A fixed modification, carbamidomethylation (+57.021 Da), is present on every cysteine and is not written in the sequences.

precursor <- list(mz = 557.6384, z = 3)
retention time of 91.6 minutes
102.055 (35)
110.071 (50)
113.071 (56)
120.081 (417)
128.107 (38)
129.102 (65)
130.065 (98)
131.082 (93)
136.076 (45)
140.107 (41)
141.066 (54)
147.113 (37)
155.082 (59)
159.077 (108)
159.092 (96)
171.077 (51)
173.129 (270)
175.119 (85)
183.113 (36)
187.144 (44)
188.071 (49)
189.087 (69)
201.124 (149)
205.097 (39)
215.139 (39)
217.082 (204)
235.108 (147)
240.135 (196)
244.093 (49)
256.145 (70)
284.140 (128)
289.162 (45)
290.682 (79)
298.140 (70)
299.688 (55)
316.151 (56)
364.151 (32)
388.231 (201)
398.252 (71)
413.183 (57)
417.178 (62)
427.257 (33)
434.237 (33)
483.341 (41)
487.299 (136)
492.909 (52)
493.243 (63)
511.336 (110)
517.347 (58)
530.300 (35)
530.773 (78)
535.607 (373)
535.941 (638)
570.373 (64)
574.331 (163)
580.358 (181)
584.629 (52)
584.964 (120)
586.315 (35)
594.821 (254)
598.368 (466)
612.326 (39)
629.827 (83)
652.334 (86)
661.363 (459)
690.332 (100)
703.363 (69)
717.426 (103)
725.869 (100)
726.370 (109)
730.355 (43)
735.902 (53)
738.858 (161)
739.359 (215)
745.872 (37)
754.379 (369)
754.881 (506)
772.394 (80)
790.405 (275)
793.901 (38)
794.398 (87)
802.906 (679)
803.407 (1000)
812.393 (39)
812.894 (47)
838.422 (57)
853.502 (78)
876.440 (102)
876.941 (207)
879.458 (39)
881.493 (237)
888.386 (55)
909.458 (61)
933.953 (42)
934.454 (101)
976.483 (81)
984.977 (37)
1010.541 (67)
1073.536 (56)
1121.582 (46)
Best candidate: RLQLSPWESSVVNR (prob. 99%)
Mods: none | Elemental formula: C73H119N23O22 | Mass error: +2.0 ppm | Bond coverage: 11 of 13 | Source protein: Ensconsin (MAP7, Q14244) | Stretches of unproven order: R1-Q3
Ions assigned: 175.119 (y1), 289.162 (y2), 388.231 (y3), 487.299 (y4), 574.331 (y5), 661.363 (y6), 790.405 (y7), 976.483 (y8), 1073.536 (y9), 398.252 (b3), 511.336 (b4), 598.368 (b5), 299.688 (b5++), 881.493 (b7), 1010.541 (b8), 772.394 (y7-H2O), 580.358 (b5-H2O), 290.682 (b5-H2O++), 483.341 (a4), 570.373 (a5), 853.502 (a7), 413.183 (PWE internal), 102.055 (immonium E), 159.092 (immonium W)

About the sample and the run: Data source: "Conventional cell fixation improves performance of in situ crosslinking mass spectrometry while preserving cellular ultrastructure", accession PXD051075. The study covers Escherichia coli and Homo sapiens. The sample: strain: A549; material: cells; treatment: no fixation; dose: 1 mM labeling reagent; time: 30 min labeling; medium: Ham's F-12K with 10% FBS. Digestion protease: trypsin. These are HCD spectra acquired on Orbitrap Eclipse.